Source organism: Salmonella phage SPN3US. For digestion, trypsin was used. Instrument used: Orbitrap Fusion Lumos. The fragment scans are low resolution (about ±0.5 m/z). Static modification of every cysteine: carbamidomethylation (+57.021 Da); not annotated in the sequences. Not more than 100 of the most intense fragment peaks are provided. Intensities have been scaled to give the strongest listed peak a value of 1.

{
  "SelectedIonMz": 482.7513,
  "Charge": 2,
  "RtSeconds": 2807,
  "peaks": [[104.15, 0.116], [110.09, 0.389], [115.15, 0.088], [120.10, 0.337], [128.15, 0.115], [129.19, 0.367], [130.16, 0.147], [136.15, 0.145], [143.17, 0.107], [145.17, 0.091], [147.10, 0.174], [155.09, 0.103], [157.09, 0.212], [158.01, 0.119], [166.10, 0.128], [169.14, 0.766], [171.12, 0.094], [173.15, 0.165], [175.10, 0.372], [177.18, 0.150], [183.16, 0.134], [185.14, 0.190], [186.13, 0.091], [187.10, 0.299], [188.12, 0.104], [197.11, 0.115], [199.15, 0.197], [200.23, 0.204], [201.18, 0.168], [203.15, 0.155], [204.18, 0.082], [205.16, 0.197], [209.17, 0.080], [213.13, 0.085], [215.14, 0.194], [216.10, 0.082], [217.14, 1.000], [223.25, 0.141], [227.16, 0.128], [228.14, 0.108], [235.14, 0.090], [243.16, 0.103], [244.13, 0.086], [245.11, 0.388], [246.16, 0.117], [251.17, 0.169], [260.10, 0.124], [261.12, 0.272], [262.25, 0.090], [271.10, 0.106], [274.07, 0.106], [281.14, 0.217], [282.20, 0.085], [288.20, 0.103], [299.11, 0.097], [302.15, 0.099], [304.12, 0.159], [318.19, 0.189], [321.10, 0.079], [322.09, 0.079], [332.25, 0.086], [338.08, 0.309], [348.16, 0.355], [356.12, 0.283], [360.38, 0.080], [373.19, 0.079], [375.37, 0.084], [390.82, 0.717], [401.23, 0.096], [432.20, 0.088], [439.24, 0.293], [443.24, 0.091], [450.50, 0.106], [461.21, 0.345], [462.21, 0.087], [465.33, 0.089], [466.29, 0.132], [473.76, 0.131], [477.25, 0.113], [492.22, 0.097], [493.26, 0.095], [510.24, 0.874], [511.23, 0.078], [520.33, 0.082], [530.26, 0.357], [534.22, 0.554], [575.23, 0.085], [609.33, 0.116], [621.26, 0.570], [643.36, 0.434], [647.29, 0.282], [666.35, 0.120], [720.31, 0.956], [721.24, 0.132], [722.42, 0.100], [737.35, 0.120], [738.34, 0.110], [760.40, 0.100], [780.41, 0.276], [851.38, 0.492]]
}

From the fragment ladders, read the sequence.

Precursor m/z = 482.7513, charge = 2+, neutral mass = 963.488 Da.

Take water plus a proton (19.018) as the start and read the y series from the C-terminus:
y1 147.10: +128.08 = K/Q
y ion 261.12: +114.02 = maybe N, or G + G
y ion 348.16: +87.04 = S
y ion 461.21: +113.05 = L/I
y ion 621.26: +160.05 = C(+57.02)
y ion 720.31: +99.05 = V
y ion 851.38: +131.07 = M
Gap from the last y ion to MH+: 113.12 = L/I

Reading, N- to C-terminus: LMVCLS[114.02 Da](K/Q) (unresolved stretches are given as masses). L = Leu or Ile.

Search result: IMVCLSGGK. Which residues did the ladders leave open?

- GG: calculated 114.043, observed 114.02
Peptide mass: 963.488 Da (calculated).

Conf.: very strong
Annotation: 217.14 (a2), 720.31 (y7), 621.26 (y6), 851.38 (y8), 245.11 (b2), 348.16 (y4), 461.21 (y5), 187.10 (y2-NH3), 261.12 (y3), 147.10 (y1), 721.24 (y7 M+1), 473.76 (precursor-H2O^2), 227.16 (b2-H2O), 104.15 (imm M), 243.16 (y3-H2O), 443.24 (y5-H2O), 462.21 (y5 M+1)